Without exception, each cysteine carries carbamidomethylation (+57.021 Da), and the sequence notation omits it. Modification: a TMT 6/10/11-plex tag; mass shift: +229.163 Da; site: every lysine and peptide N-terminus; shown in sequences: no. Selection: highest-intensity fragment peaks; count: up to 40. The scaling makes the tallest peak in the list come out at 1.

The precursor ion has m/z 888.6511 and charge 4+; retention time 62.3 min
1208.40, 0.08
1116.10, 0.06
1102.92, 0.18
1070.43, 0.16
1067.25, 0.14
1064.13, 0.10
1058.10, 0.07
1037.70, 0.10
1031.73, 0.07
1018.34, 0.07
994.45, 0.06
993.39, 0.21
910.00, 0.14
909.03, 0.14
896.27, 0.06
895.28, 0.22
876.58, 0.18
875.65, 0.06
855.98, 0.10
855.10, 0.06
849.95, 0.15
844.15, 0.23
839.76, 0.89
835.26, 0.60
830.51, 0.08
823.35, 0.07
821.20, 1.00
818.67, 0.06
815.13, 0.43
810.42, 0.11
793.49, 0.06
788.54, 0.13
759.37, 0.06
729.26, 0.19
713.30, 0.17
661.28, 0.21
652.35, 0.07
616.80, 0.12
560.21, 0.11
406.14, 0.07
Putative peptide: EERS(ph)PQTLAPVGEDAMKT(ph)PS(ph)PAAEDAR (likely, 75%); else EERSPQT(ph)LAPVGEDAMKT(ph)PS(ph)PAAEDAR (unlikely, 5%); else EERS(ph)PQT(ph)LAPVGEDAMKTPS(ph)PAAEDAR (unlikely, 5%)
Too few site-determining ions to place the modification firmly.
From protein: Symplekin (SYMPK, Q92797)
Species: Homo sapiens
Assignments, assuming the first: b18-H3PO4+++ 821.20 | y21+++ 839.76 | y9-H3PO4+ 895.28 | y9+ 993.39 | b9++ or b10-H3PO4++ 661.28 | y7+ 729.26 | b25+++ or y19-H3PO4++ 1102.92 | b4-H3PO4+ 713.30 | b25-H3PO4+++ 1070.43 | y18-H3PO4++ or y17++ 1067.25 | b5-H3PO4+ 810.42 | y20++ 1208.40 | y9+ isotope 994.45 | b11++ 759.37 | y18++ 1116.10 | y13-H3PO4++ 818.67

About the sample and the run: Sampled organism(s): Homo sapiens. Proteins were digested with trypsin. Acquisition: CID on Orbitrap Fusion Lumos. The fragment scans are low resolution (about ±0.5 m/z).